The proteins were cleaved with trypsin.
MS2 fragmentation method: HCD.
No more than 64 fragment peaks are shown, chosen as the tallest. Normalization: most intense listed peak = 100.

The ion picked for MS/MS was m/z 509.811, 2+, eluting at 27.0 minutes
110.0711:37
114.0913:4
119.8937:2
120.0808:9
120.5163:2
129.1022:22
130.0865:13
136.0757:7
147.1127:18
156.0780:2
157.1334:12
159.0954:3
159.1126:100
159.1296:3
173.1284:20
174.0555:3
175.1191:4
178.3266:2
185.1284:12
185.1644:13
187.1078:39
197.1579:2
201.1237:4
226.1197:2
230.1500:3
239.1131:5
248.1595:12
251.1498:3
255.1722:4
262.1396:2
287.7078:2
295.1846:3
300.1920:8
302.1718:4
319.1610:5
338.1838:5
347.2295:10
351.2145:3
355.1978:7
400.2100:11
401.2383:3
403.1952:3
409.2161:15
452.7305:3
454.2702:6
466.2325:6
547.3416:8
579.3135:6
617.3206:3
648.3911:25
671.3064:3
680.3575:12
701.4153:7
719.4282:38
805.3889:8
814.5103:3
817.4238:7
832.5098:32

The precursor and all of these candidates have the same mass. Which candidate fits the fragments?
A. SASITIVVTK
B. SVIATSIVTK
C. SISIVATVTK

B, peptide SVIATSIVTK.

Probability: 99%
Fragment annotation:
mz,ion
129.1022,y1-H2O
130.0865,y1-NH3
147.1127,y1
157.1334,int(IA-CO)
159.1126,a2
173.1284,int(SI-CO)
185.1284,int(IA)
187.1078,b2
201.1237,int(SI)
230.1500,y2-H2O
248.1595,y2
300.1920,b3
302.1718,int(TSI)
347.2295,y3
351.2145,y7-H2O 2+
401.2383,int(TSIV)
454.2702,b5-H2O
547.3416,y5
648.3911,y6
701.4153,y7-H2O
719.4282,y7
814.5103,y8-H2O
832.5098,y8